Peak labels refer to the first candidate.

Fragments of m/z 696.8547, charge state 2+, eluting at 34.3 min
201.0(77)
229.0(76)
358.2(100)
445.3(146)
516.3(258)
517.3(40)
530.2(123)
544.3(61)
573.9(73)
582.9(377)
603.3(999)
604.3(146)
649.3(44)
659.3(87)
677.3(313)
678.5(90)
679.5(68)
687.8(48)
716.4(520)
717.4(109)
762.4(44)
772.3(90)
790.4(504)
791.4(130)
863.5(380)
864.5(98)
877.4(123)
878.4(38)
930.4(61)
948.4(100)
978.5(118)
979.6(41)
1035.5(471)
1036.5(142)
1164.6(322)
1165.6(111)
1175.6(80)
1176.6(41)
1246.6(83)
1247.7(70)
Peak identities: 445.3 y(4), 516.3 y(5), 603.3 y(6), 716.4 y(7), 863.5 y(8), 978.5 y(9), 1035.5 y(10), 1164.6 y(11), 582.9 y(11)²⁺, 229.0 b(2), 358.2 b(3), 530.2 b(5), 677.3 b(6), 790.4 b(7), 877.4 b(8), 948.4 b(9), 1175.6 b(11), 1246.6 b(12), 573.9 y(11)-H2O²⁺, 659.3 b(6)-H2O, 772.3 b(7)-H2O, 930.4 b(9)-H2O, 649.3 a(6), 762.4 a(7), 687.8 prec-H2O²⁺, 517.3 y(5) M+1, 604.3 y(6) M+1, 717.4 y(7) M+1, 791.4 b(7) M+1, 864.5 y(8) M+1, 878.4 b(8) M+1, 979.6 y(9) M+1, 1036.5 y(10) M+1, 1165.6 y(11) M+1, 1176.6 b(11) M+1, 1247.7 b(12) M+1
Proposed sequence: DIEGDFISANLAK
Reliability: 0.99
Mods: none; Formula: C61H97N15O22; Mass error: +1.1 ppm; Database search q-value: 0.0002; From protein: DNA translocase FtsK (ftsK, P9WNA3); Protein positions: 473-485; Organism: Mycobacterium tuberculosis; Neutral mass: 1391.695 Da

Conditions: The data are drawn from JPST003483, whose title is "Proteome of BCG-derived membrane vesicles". Species: Mycobacterium tuberculosis variant bovis BCG. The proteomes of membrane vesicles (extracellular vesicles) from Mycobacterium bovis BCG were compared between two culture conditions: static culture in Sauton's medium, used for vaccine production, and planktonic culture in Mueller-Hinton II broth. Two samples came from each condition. The sample: strain: BCG; material: membrane vesicles; extract: SDS-PAGE in-gel tryptic digest. Peptides were generated by digestion with trypsin. These spectra were measured on LTQ Orbitrap Velos Pro. Fragments were measured at unit resolution, so match them within 0.5 m/z.